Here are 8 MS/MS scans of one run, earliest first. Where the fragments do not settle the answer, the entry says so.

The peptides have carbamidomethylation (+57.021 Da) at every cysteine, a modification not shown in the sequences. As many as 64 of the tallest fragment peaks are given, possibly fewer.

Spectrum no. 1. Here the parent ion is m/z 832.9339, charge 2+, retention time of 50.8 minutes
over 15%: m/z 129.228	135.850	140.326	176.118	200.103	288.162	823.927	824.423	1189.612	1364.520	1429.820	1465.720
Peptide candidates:
1) QALYSANEEEVKKR	low, 60%
Observed mass: 1663.853 Da
Annotated peaks:
ion	m/z
y10+	1189.612
b2+	200.103
p-H2O++	823.927
p-NH3++	824.423

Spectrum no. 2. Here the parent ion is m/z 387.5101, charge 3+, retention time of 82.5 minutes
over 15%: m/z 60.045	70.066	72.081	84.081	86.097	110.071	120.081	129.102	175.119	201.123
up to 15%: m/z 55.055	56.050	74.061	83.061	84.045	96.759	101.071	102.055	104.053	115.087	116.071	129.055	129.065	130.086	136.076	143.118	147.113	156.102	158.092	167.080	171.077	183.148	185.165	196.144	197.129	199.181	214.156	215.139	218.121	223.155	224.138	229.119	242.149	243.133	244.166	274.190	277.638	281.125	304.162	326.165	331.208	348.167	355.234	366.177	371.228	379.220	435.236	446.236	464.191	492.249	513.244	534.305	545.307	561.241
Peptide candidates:
1) HIDFSPCER	very high, 99%
Error: +0.4 ppm | Matched intensity: 54% | Backbone bonds with an ion: 6 of 8 | Observed mass: 1159.508 Da
Annotated peaks:
ion	m/z
y1+	175.119
y2+	304.162
y3+	464.191
y4+	561.241
y4++	281.125
b3+	366.177
b4+	513.244
y1-NH3+	158.092
b3-H2O+	348.167
a2+	223.155
int(ID-CO)	201.123
int(ID)	229.119
S immonium	60.045
P immonium	70.066
E-H2O immonium	84.045
L/I immonium	86.097
E immonium	102.055
H immonium	110.071
F immonium	120.081

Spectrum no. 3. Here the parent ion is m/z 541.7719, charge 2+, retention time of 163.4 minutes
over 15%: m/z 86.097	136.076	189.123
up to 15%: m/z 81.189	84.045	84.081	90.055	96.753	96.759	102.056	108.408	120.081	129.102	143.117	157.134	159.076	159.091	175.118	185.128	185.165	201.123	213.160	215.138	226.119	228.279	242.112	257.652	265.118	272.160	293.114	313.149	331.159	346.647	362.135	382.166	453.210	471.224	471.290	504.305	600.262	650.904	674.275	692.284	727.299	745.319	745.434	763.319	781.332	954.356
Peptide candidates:
1) YESATASALVA	high, 90%
Error: +0.1 ppm | Matched intensity: 69% | Backbone bonds with an ion: 4 of 10 | Observed mass: 1081.529 Da
Annotated peaks:
ion	m/z
y1+	90.055
y2+	189.123
b2+	293.114
b8+	781.332
b3-H2O+	362.135
b7-H2O+	692.284
b8-H2O+	763.319
a2+	265.118
int(AL-CO)	157.134
int(SA)	159.076
int(AL)	185.128
int(LV-CO)	185.165
int(LV)	213.160
int(SAL)	272.160
int(SATA)	331.159
E-H2O immonium	84.045
L/I immonium	86.097
E immonium	102.056
Y immonium	136.076

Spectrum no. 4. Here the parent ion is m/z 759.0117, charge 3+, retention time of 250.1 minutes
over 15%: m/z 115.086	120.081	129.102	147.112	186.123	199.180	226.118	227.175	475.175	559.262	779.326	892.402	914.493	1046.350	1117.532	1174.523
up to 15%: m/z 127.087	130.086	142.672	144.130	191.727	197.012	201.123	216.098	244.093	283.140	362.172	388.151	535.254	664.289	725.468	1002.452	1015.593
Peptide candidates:
1) VGNPFDDIDQGPQIDEEQMK	high, 90%
Error: +1.0 ppm | Matched intensity: 55% | Backbone bonds with an ion: 7 of 19 | Observed mass: 2274.013 Da
Annotated peaks:
ion	m/z
y1+	147.112
y4+	535.254
y5+	664.289
y6+	779.326
y7+	892.402
y9+	1117.532
y9++	559.262
y10+	1174.523
y1-NH3+	130.086
y8-H2O+	1002.452
a2+	129.102
int(DQ-CO)	216.098
int(PQ)	226.118
int(DQ)	244.093
int(QGP)	283.140
F immonium	120.081

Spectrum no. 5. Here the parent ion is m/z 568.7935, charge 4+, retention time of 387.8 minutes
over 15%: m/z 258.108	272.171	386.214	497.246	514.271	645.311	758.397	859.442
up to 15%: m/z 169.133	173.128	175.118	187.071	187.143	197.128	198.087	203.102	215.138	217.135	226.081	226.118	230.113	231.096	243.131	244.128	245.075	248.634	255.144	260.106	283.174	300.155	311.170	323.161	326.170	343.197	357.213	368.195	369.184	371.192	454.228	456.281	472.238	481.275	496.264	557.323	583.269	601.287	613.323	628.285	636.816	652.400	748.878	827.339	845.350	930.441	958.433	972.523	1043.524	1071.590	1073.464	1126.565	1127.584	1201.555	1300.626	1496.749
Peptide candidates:
1) AGELTEDEIDKVITIMQNPR	very high, 99%
Error: +1.4 ppm | Matched intensity: 85% | Backbone bonds with an ion: 16 of 19 | Observed mass: 2271.145 Da
Annotated peaks:
ion	m/z
y1+	175.118
y2+	272.171
y3+	386.214
y4+	514.271
y5+	645.311
y5++	323.161
y6+	758.397
y7+	859.442
y8+	972.523
y9+	1071.590
b3+	258.108
b4+	371.192
b5+	472.238
b6+	601.287
b8+	845.350
b9+	958.433
b10+	1073.464
b11+	1201.555
b12+	1300.626
y2-NH3+	255.144
y3-NH3+	369.184
y4-H2O+	496.264
y4-NH3+	497.246
y5-NH3+	628.285
b5-H2O+	454.228
b6-H2O+	583.269
b8-H2O+	827.339
b14-H2O+	1496.749
b14-H2O++	748.878
a3+	230.113
a4+	343.197
a9+	930.441
int(GE)	187.071
int(LT-CO)	187.143
int(LT-H2O)	197.128
int(TE-CO)	203.102
int(LT)	215.138
int(TE)	231.096
int(EL)	243.131
int(DK)	244.128
int(ED)	245.075
int(MQ)	260.106
int(GEL)	300.155
int(IDK)	357.213
int(IDKV)	456.281

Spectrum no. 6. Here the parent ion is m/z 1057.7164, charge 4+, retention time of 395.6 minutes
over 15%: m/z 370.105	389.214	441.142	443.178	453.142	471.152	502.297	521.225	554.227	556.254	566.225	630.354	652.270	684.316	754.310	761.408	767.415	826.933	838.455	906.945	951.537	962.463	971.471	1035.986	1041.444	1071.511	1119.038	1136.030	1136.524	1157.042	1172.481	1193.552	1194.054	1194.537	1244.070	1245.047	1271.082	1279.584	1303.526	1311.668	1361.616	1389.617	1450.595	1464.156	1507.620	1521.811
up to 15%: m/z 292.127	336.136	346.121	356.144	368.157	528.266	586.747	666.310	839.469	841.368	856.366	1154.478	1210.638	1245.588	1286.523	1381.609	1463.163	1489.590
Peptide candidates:
1) SPEEIGAGDQGMMFGYATDEAEECMPLTCVLAHQLNQK	very high, 98%
Error: +0.0 ppm | Matched intensity: 67% | Backbone bonds with an ion: 27 of 37 | Observed mass: 4226.836 Da
Annotated peaks:
ion	m/z
y3+	389.214
y4+	502.297
y5+	630.354
y6+	767.415
y7+	838.455
y8+	951.537
y10+	1210.638
y11+	1311.668
y13+	1521.811
y13++	761.408
y14++	826.933
y15++	906.945
y16++	971.471
y17++	1035.986
y18++	1071.511
y19++	1136.030
y20++	1193.552
y21++	1244.070
y22++	1279.584
y24++	1389.617
y25++	1463.163
b4+	443.178
b5+	556.254
b7+	684.316
b9+	856.366
b11+	1041.444
b12+	1172.481
b13+	1303.526
b14+	1450.595
b15+	1507.620
y16-H2O++	962.463
y22-NH3++	1271.082
b7-H2O+	666.310
b12-H2O+	1154.478
b15-H2O+	1489.590
a5+	528.266
int(GYA)	292.127
int(MFG)	336.136
int(TDE)	346.121
int(PEE)	356.144
int(FGY)	368.157
y19++ isotope	1136.524
y20++ isotope	1194.054

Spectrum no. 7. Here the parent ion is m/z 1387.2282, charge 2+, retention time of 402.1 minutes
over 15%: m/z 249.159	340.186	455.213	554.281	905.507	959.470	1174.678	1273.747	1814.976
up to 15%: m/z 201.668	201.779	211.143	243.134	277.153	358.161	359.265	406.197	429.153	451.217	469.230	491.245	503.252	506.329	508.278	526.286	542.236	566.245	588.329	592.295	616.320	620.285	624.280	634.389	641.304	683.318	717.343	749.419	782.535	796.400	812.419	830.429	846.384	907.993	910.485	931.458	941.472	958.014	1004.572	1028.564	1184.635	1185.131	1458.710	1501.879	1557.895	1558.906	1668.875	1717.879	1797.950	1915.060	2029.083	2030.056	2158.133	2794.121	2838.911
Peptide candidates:
1) YIEPIEDVPCGNIVGLVGVDQFLVK	very high, 99%
Error: +0.4 ppm | Matched intensity: 77% | Backbone bonds with an ion: 15 of 24 | Observed mass: 2772.442 Da
Annotated peaks:
ion	m/z
y3+	359.265
y4+	506.329
y5+	634.389
y6+	749.419
y8+	905.507
y9+	1004.572
y11+	1174.678
y12+	1273.747
y15+	1557.895
y17+	1814.976
y17++	907.993
y19+	2029.083
y20+	2158.133
y22++	1184.635
b2+	277.153
b3+	406.197
b4+	503.252
b8+	959.470
y17-NH3+	1797.950
a2+	249.159
int(PI)	211.143
int(IE)	243.134
int(IEP)	340.186
int(IED)	358.161
int(PCGN)	429.153
int(PIED)	455.213
int(EPIE)	469.230
int(PCGNI)	542.236
int(PIEDV)	554.281
int(PCGNIV)	641.304
y22++ isotope	1185.131
y15+ isotope	1558.906

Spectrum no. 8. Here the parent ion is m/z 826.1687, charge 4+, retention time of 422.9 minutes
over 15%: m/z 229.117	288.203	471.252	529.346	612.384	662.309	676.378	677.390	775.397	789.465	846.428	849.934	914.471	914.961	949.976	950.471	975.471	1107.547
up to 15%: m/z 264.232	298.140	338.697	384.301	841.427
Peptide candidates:
1) KAFDEAIAELDSLAEDSYKDSTLIM(ox)QLLR	high, 90%
Error: +0.7 ppm | Matched intensity: 89% | Backbone bonds with an ion: 12 of 28 | Observed mass: 3300.646 Da
Annotated peaks:
ion	m/z
y2+	288.203
y4+	529.346
y5+	676.378
y5++	338.697
y6+	789.465
y14++	849.934
y15++	914.471
y16++	949.976
y19++	1107.547
b6+	662.309
b7+	775.397
b8+	846.428
b9+	975.471
y5-CH4SO+	612.384
y14-NH3++	841.427
int(LD)	229.117
y16++ isotope	950.471

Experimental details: Species sampled: Trichoplax sp. H2. Experimental condition: material: whole animals. Proteins were subjected to digestion with trypsin. The spectra come from Q Exactive, and fragmentation was by HCD.